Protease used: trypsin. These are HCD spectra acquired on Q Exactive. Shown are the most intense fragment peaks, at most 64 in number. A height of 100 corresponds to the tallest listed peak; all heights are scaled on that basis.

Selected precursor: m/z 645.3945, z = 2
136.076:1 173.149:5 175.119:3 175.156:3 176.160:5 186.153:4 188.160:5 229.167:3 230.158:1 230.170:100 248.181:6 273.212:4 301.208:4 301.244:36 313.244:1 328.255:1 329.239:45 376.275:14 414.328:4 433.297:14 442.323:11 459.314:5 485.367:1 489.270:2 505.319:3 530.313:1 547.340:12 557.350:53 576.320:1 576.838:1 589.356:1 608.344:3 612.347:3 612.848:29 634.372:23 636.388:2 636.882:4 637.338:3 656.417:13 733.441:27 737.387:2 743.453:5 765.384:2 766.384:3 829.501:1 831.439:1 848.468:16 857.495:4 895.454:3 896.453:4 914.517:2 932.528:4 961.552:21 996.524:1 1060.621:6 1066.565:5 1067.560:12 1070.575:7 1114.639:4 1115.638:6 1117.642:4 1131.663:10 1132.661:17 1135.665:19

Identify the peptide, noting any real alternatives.
[TMT6plex]-VIDVSNGK[TMT6plex]
P(correct): 0.99

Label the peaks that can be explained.
- 376.28: y1
- 433.30: y2
- 547.34: y3
- 634.37: y4
- 733.44: y5
- 848.47: y6
- 961.55: y7
- 329.24: b1
- 442.32: b2
- 557.35: b3
- 656.42: b4
- 743.45: b5
- 857.50: b6
- 914.52: b7
- 530.31: y3-NH3
- 831.44: y6-NH3
- 301.24: a1
- 414.33: a2
- 829.50: a6
- 636.39: precursor-H2O^2+
- 636.88: precursor-NH3^2+
- 230.17: intact tag

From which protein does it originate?
Quinone oxidoreductase-like protein 1 (CRYZL1, O95825), residues 195 to 202.

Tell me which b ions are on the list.
b1, b2, b3, b4, b5, b6 and b7.

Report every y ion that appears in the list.
y1, y2, y3, y4, y5, y6 and y7.